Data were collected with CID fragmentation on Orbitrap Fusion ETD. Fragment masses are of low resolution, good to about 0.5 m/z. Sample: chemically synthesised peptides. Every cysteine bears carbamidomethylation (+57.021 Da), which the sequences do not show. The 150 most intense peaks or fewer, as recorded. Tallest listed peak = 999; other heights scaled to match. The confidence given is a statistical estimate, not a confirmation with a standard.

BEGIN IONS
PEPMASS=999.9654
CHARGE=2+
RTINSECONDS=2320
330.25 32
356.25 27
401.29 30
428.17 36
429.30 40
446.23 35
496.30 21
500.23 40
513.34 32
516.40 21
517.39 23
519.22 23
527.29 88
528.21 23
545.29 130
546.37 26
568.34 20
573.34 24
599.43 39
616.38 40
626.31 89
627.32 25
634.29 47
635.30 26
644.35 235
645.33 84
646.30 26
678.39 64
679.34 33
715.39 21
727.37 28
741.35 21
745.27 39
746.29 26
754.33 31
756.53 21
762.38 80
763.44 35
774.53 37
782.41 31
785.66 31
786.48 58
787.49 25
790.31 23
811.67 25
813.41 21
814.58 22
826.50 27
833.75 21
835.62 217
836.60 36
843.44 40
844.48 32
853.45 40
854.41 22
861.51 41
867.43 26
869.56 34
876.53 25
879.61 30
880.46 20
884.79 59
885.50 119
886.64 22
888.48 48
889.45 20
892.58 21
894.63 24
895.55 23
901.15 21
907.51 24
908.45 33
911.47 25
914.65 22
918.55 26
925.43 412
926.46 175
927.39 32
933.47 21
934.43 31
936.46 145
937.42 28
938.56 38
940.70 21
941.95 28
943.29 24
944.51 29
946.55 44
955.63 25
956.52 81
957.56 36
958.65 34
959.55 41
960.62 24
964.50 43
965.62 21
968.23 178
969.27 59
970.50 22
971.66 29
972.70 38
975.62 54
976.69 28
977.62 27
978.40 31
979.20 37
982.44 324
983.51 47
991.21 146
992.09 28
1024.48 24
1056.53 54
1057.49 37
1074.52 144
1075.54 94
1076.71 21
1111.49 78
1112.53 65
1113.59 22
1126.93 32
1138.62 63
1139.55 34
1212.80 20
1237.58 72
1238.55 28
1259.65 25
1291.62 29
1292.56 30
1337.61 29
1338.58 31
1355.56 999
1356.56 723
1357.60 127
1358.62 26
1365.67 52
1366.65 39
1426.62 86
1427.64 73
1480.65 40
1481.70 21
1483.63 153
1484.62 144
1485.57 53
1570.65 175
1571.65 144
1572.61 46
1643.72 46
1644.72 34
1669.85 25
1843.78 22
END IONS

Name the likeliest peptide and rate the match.
#1 MVVVSGAPM[Oxidation]SVYQDYSLH (confident, 99%)

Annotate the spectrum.
b3 330.25, y3 356.25, a4 401.29, b4 429.30, y4 519.22, a6 545.29, b6 573.34, b7-18 626.31, y5 634.29, y5 iso1 635.30, b7 644.35, b7 iso1 645.33, b8 741.35, y6-17 745.27, y6 762.38, y6 iso1 763.44, y15^2 835.62, b9 888.48, b9 iso1 889.45, y7 925.43, y7 iso1 926.46, precursor-18^2 991.21, y8 1024.48, b11-18 1056.53, b11-18 iso1 1057.49, b11 1074.52, b11 iso1 1075.54, y9 1111.49, y9 iso1 1112.53, b12 1237.58, b12 iso1 1238.55, y11-17 1338.58, y11 1355.56, y11 iso1 1356.56, b13 1365.67, b13 iso1 1366.65, y12 1426.62, y12 iso1 1427.64, b14 1480.65, b14 iso1 1481.70, y13 1483.63, y13 iso1 1484.62, y14 1570.65, y14 iso1 1571.65, b15 1643.72, b15 iso1 1644.72, b17 1843.78

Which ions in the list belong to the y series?
y3, y4, y5, y6, y7, y8, y9, y11, y12, y13, y14 and y15.

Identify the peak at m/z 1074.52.
What appears at m/z 1074.52 is b11, namely the first 11 residues (MVVVSGAPMSV), charge 1+.

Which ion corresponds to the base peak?
m/z 1355.56 is due to y11, that is, the last 11 residues (PMSVYQDYSLH), charge 1+.

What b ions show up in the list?
b3, b4, b6, b7, b8, b9, b11, b12, b13, b14, b15 and b17.